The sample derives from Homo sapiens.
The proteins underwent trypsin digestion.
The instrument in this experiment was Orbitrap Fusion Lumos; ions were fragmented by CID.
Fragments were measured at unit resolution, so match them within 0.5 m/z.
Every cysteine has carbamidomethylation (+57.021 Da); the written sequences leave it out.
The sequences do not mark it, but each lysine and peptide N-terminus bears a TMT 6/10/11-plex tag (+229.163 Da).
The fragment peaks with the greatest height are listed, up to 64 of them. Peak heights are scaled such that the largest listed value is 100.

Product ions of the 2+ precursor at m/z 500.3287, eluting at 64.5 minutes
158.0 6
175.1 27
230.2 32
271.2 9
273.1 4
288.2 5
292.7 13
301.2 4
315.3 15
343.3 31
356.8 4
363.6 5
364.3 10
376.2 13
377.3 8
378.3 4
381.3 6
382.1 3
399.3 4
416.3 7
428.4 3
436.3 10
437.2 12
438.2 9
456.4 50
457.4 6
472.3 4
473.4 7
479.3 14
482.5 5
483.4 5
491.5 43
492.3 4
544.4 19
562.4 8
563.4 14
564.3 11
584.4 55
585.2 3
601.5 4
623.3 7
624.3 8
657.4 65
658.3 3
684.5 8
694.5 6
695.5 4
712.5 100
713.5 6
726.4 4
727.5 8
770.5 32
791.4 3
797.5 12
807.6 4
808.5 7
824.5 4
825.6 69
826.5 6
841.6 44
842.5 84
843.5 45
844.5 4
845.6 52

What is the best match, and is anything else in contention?
LIANAIR - good, 90%

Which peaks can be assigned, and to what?
175.1: y1; 288.2: y2; 473.4: y4; 544.4: y5; 657.4: y6; 343.3: b1; 456.4: b2; 712.5: b5; 825.6: b6; 158.0: y1-NH3; 271.2: y2-NH3; 623.3: b4-H2O; 694.5: b5-H2O; 807.6: b6-H2O; 808.5: b6-NH3; 315.3: a1; 428.4: a2; 684.5: a5; 797.5: a6; 491.5: precursor-H2O^2+; 457.4: b2 M+1; 658.3: y6 M+1; 713.5: b5 M+1; 826.5: b6 M+1